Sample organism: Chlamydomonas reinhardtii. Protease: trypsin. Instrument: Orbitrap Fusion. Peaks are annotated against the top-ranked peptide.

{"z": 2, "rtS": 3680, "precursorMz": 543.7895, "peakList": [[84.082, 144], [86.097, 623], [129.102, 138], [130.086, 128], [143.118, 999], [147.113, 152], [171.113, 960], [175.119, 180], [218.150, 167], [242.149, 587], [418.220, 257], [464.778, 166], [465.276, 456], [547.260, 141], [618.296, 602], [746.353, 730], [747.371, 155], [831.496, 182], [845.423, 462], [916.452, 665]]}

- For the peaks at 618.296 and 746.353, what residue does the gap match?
  The difference is 128.057, which corresponds to glutamine (Q), residue mass 128.059.

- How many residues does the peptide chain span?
  It has 10 residues.

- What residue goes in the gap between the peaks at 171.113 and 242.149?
  The gap comes to 71.036. The residue that fits is alanine (A), residue mass 71.037.

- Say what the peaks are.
  y1 +R at 175.119, y3 +GW at 418.220, y4 +E at 547.260, y5 +A at 618.296, y6 +Q at 746.353, y7 +V at 845.423, y8 +A at 916.452, b2 +AV at 171.113, b3 +A at 242.149, a2 at 143.118

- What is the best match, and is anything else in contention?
  AVAVQAEGWR
Confidence in the match: 99%

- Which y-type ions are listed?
  y1, y3, y4, y5, y6, y7 and y8.

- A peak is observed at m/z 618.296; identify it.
  Identity of m/z 618.296: y5 - the last 5 residues (AEGWR), charge 1+.

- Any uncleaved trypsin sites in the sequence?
  None were missed.

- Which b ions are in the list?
  b2 and b3.